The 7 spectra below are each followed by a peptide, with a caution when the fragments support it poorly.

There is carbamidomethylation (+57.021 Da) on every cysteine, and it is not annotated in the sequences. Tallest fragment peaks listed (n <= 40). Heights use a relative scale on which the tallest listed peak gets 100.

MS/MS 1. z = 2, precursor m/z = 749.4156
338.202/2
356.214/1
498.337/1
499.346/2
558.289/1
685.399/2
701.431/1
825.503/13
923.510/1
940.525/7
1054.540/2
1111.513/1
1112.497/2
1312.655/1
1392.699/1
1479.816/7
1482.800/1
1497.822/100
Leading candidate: EILAMN(deam)GNRPILR - 0.75
Ion assignments:
y7: 825.503
y8: 940.525
y9-NH3: 1054.540
b3-H2O: 338.202
y4: 498.337
y8-NH3: 923.510
b3: 356.214
b5: 558.289

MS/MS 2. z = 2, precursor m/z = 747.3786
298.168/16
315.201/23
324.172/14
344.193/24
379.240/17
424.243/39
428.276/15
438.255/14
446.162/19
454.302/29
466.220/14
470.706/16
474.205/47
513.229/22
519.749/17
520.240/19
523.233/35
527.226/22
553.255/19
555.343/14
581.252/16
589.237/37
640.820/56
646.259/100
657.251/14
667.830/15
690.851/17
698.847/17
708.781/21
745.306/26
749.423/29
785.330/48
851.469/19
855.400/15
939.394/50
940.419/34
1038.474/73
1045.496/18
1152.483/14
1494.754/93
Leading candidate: LTGAIVGHVGDGNFH - 0.75
Ion assignments:
y6: 646.259
y10: 1038.474
y9: 939.394
y4: 474.205
y5: 589.237
b8: 749.423
y10²⁺: 519.749
b6: 555.343

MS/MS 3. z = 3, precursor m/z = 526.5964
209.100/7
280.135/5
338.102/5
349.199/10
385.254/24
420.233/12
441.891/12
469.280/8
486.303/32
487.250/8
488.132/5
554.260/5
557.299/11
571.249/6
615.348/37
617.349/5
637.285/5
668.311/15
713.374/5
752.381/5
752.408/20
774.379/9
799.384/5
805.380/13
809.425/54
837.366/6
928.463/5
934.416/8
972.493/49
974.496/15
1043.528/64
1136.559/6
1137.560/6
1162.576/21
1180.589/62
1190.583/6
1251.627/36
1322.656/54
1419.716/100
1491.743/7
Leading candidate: SAPAAHAYGHETPLR - 0.99
Calculated mass: 1576.7746 Da
Error: -4.6 ppm
Peptide ends: one end was not made by the enzyme
Order not fixed by the main ion series: S1-A2, P13-R15
Ion assignments:
y13: 1419.716
y9: 1043.528
y10: 1180.589
y7: 809.425
y12: 1322.656
y8: 972.493
y5: 615.348
y11: 1251.627
y4: 486.303
y3: 385.254
y10-H2O: 1162.576
y6: 752.408
y4-NH3: 469.280

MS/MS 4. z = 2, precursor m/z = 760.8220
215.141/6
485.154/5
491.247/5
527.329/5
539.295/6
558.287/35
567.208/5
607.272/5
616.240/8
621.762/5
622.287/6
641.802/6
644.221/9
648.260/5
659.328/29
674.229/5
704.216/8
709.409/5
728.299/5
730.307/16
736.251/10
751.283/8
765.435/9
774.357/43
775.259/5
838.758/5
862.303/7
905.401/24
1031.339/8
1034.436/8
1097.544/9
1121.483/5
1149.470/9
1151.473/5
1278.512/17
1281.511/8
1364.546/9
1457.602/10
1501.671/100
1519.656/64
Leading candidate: LEEN(deam)EMDTPANEK - 0.99
Calculated mass: 1519.6348 Da
Error: -3.5 ppm
Order not fixed by the main ion series: L1-E2, P9-K13
Ion assignments:
y7: 774.357
y5: 558.287
y6: 659.328
y8: 905.401
y11: 1278.512
y10: 1149.470
y9: 1034.436
b5: 616.240
b7: 862.303
a2: 215.141

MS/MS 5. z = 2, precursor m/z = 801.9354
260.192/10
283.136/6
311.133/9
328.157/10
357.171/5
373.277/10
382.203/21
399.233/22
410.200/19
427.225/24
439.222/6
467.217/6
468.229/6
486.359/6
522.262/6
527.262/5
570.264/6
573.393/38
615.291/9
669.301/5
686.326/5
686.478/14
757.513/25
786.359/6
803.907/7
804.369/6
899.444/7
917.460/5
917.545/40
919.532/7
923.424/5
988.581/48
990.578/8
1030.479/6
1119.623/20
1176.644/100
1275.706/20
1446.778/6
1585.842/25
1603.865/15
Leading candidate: GVGNVGMACAISILLK - 0.99
Calculated mass: 1601.8633 Da
Error: -4.4 ppm
Peptide ends: one end was not made by the enzyme
Order not fixed by the main ion series: G1-V2, G3-N4, L15-K16
Ion assignments:
y11: 1176.644
y9: 988.581
y8: 917.545
y5: 573.393
y7: 757.513
b5: 427.225
a5: 399.233
y12: 1275.706
y10: 1119.623
b5-NH3: 410.200
y6: 686.478
b4: 328.157
y2: 260.192
y3: 373.277
b7: 615.291
b4-NH3: 311.133
y14: 1446.778
b11: 1030.479
b6-NH3: 467.217
y4: 486.359
b8-NH3: 669.301
b8: 686.326

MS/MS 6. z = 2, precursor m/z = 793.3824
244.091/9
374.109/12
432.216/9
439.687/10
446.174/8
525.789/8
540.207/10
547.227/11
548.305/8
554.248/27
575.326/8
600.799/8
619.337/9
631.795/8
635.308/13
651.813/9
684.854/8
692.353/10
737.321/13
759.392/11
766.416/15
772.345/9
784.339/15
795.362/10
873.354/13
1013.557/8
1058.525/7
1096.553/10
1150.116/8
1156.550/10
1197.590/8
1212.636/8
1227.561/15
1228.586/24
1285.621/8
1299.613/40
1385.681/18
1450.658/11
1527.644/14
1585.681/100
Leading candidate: AETSTGCLFAGSSLGK - 0.90
Calculated mass: 1584.7454 Da
Error: +3.1 ppm
Peptide ends: one end was not made by the enzyme
Order not fixed by the main ion series: A1-E2, T3-S4, C7-L8, G11-K16
Ion assignments:
y14: 1385.681
y8: 766.416
b6: 547.227
y11: 1096.553
y7: 619.337
y6: 548.305
y12: 1197.590

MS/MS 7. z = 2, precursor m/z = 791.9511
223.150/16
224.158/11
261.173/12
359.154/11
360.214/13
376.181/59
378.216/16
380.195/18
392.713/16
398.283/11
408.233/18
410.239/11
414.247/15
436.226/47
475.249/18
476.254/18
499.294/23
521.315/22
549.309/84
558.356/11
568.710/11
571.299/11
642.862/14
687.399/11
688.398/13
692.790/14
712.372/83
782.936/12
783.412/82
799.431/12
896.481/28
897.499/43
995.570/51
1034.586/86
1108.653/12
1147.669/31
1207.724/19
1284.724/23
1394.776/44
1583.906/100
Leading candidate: GLQHLYALVLVNN(deam)K - 0.95
Calculated mass: 1581.8879 Da
Error: -0.1 ppm
Order not fixed by the main ion series: G1-Q3, N12-K14
Ion assignments:
y9: 1034.586
b5: 549.309
b6: 712.372
b7: 783.412
y3: 376.181
b9: 995.570
b4: 436.226
y10: 1147.669
y11: 1284.724
a5: 521.315
b11: 1207.724
y4: 475.249
a4: 408.233
y11²⁺: 642.862
b10: 1108.653
precursor-H2O²⁺: 782.936
y5-NH3: 571.299
y6: 687.399
y3-NH3: 359.154

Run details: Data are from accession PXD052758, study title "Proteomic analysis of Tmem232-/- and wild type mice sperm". The origin of the sample is Mus musculus. The digesting enzyme was trypsin. These spectra were measured on timsTOF Pro. Note that fragments of known charge are reported as if singly charged.